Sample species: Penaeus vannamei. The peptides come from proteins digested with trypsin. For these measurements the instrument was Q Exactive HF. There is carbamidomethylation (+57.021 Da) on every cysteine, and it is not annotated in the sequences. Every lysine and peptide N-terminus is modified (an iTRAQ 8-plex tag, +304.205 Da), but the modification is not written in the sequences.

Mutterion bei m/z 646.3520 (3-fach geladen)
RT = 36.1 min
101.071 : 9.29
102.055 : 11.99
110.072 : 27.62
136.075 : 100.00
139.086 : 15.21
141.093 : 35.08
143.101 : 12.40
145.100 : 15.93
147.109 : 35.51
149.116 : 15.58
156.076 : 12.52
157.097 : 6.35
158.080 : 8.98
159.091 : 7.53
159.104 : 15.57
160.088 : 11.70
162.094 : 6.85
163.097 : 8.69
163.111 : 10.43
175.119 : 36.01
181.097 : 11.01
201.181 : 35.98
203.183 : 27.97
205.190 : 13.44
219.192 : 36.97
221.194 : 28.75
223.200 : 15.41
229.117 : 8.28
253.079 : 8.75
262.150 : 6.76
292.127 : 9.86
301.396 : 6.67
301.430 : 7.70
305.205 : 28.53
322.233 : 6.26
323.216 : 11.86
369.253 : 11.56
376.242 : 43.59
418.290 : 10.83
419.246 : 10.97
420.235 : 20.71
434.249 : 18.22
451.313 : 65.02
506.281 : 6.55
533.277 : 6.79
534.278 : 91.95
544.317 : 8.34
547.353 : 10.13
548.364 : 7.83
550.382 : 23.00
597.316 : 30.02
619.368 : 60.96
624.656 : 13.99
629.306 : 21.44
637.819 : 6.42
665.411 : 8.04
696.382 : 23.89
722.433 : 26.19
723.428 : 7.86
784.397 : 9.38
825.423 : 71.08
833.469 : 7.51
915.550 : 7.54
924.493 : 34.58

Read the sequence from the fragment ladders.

The 3+ precursor ion, m/z 646.3520, has neutral mass 1936.034 Da.

Stepping through the y ions from the C-terminus, beginning from water plus a proton (19.018):
y1 451.313: +432.295 = K(+304.21)
y2 550.382: +99.069 = V
y3 665.411: +115.029 = D
y4 722.433: +57.022 = G
From: last y ion; to: whole peptide (MH+); difference: 1214.61 = residues not identified by this step

b series, N-terminal residue first, counted from a proton (1.007):
b1 434.249: +433.242 = E with the terminal +304.21
b2 597.316: +163.067 = Y
b3 696.382: +99.066 = V
b4 825.423: +129.041 = E
b5 924.493: +99.070 = V

Between the cleavages of b 924.493 and y 722.433, by the precursor mass: 291.12 = a gap consistent with Q + Y

The steps fix EYVEV{291.12}GDVK, where a mass stands for residues that they leave open.

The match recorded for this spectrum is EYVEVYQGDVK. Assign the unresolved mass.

YQ weighs 291.122, for the gap of 291.12.
Calculated mass 1936.040 Da; observed 1936.034 Da.

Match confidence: firm
Ion assignments: 136.075 [immonium Y], 825.423 [b4], 451.313 [y1], 924.493 [b5], 597.316 [b2], 722.433 [y4], 696.382 [b3], 550.382 [y2], 434.249 [b1], 102.055 [immonium E], 101.071 [immonium Q], 665.411 [y3], 833.469 [y5-NH3]